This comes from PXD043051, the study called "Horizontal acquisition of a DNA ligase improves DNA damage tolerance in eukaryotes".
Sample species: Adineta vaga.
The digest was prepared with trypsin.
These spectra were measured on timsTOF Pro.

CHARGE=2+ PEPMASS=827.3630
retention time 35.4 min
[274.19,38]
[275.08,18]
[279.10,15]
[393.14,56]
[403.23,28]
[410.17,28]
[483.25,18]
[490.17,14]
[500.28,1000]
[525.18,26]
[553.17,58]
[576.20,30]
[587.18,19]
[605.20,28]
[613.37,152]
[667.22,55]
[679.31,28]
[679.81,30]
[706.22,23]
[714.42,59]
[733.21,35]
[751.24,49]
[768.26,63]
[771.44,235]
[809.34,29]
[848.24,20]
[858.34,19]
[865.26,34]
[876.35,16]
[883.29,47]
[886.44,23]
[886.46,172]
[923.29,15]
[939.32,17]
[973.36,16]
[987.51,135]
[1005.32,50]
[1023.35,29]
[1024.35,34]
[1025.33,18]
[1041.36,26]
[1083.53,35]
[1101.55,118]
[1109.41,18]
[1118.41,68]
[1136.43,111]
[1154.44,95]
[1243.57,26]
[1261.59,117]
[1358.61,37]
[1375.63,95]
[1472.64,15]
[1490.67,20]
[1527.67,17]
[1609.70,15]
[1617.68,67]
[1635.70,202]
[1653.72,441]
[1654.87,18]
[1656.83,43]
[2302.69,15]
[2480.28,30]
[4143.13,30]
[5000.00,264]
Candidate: YDNC(+57.02)NTDGTIPEVR
Posterior probability: 99%
Chemical formula: C67H104N20O27S; Theoretical neutral mass: 1652.7100 Da; Precursor error: +0.8 ppm; Explained intensity: 75%; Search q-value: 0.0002; Protein match: Alpha-galactosidase (XAT740_LOCUS15514, A0A814K2M1); Observed mass: 1652.711 Da
Labelled peaks:
| m/z | ion |
|---|---|
| 274.19 | y2 |
| 403.23 | y3 |
| 500.28 | y4 |
| 613.37 | y5 |
| 714.42 | y6 |
| 771.44 | y7 |
| 886.46 | y8 |
| 987.51 | y9 |
| 1101.55 | y10 |
| 1261.59 | y11 |
| 1375.63 | y12 |
| 1490.67 | y13 |
| 279.10 | b2 |
| 393.14 | b3 |
| 553.17 | b4 |
| 667.22 | b5 |
| 768.26 | b6 |
| 883.29 | b7 |
| 1041.36 | b9 |
| 1154.44 | b10 |
| 483.25 | y4-NH3 |
| 1083.53 | y10-H2O |
| 1243.57 | y11-H2O |
| 1358.61 | y12-NH3 |
| 679.31 | y12-H2O²⁺ |
| 679.81 | y12-NH3²⁺ |
| 1472.64 | y13-H2O |
| 751.24 | b6-NH3 |
| 923.29 | b8-NH3 |
| 1023.35 | b9-H2O |
| 1136.43 | b10-H2O |
| 525.18 | a4 |
| 1653.72 | precursor |
| 275.08 | int NC(+57.02) |
| 490.17 | int NC(+57.02)NT |
| 1024.35 | b9-H2O iso1 |